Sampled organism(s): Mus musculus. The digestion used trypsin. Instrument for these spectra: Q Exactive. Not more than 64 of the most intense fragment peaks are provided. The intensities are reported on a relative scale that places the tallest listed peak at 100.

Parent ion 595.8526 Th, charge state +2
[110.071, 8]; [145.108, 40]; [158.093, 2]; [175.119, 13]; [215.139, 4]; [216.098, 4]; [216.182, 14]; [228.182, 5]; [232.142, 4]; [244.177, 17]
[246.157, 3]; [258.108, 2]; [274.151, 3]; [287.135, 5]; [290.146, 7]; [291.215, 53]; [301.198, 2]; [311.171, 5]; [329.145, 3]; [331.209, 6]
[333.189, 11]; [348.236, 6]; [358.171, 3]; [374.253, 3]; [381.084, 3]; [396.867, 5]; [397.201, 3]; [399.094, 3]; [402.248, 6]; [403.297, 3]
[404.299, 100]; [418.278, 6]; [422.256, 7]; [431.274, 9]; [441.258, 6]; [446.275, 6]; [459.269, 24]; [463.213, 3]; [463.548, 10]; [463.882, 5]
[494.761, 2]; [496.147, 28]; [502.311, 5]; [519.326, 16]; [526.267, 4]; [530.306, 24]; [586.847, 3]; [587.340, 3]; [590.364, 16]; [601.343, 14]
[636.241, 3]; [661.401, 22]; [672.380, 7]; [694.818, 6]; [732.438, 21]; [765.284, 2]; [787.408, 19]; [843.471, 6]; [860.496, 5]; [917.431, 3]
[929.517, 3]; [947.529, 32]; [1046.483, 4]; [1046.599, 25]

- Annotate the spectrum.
  291.215 [y1 +K[iTRAQ4plex]] | 404.299 [y2 +L] | 519.326 [y3 +D] | 590.364 [y4 +A] | 661.401 [y5 +A] | 732.438 [y6 +A] | 860.496 [y7 +Q] | 947.529 [y8 +S] | 244.177 [b1 +[iTRAQ4plex]-V] | 331.209 [b2 +S] | 459.269 [b3 +Q] | 530.306 [b4 +A] | 601.343 [b5 +A] | 672.380 [b6 +A] | 787.408 [b7 +D] | 843.471 [y7-17] | 929.517 [y8-18] | 441.258 [b3-18] | 216.182 [a1] | 431.274 [a3] | 502.311 [a4] | 586.847 [p-18^2+] | 587.340 [p-17^2+] | 216.098 [int(SQ)] | 258.108 [int(AAD)] | 287.135 [int(SQA)] | 329.145 [int(AAAD)] | 358.171 [int(SQAA)] | 145.108 [intact tag]

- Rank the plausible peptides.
  [iTRAQ4plex]-VSQAAADLK[iTRAQ4plex] (confidence 99%)

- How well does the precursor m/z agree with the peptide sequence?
  The m/z calculates to 595.8528, so the error is -0.3 ppm.

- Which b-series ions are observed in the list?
  b1, b2, b3, b4, b5, b6 and b7.

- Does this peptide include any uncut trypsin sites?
  Missed cleavages: none.